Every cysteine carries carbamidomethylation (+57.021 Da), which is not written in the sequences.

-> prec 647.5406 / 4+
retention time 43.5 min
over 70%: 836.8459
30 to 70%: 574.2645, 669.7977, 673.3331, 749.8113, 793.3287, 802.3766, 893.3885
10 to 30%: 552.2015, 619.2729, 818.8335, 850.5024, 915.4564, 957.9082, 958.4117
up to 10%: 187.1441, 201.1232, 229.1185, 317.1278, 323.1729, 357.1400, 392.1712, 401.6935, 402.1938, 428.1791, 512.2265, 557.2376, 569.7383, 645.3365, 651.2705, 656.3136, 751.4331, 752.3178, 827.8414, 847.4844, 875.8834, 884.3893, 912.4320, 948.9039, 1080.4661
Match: KEMGQVEISSCTVDRDTVCGCR (prob. 99%)
Modifications: only the fixed ones
Error: +1.5 ppm
Cleavages seen: 14 of 21
Stretches of unproven order: K1-Q5, R15-D16, G20-R22
Ions assigned: 392.1712 = y3+, 552.2015 = y4+, 651.2705 = y5+, 752.3178 = y6+, 512.2265 = y8++, 569.7383 = y9++, 619.2729 = y10++, 669.7977 = y11++, 749.8113 = y12++, 793.3287 = y13++, 836.8459 = y14++, 893.3885 = y15++, 957.9082 = y16++, 574.2645 = b5+, 673.3331 = b6+, 802.3766 = b7+, 401.6935 = b7++, 915.4564 = b8+, 827.8414 = y14-H2O++, 884.3893 = y15-H2O++, 948.9039 = y16-H2O++, 557.2376 = b5-NH3+, 656.3136 = b6-NH3+, 645.3365 = a6+, 201.1232 = IS internal, 229.1185 = VE internal, 317.1278 = MGQ internal, 958.4117 = y16++ isotope

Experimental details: Derived from Homo sapiens. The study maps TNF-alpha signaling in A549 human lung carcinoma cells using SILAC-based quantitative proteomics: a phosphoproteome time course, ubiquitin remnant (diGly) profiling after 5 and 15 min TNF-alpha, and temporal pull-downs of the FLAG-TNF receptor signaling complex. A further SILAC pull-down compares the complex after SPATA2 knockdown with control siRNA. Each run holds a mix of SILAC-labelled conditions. Sample details: strain: A549; material: cells; treatment: TNF-alpha; extract: FLAG-TNF receptor complex pull-down, in-gel digestion; method: SILAC labelling; fraction: 5. Proteolytic enzyme: trypsin. Acquired with HCD fragmentation.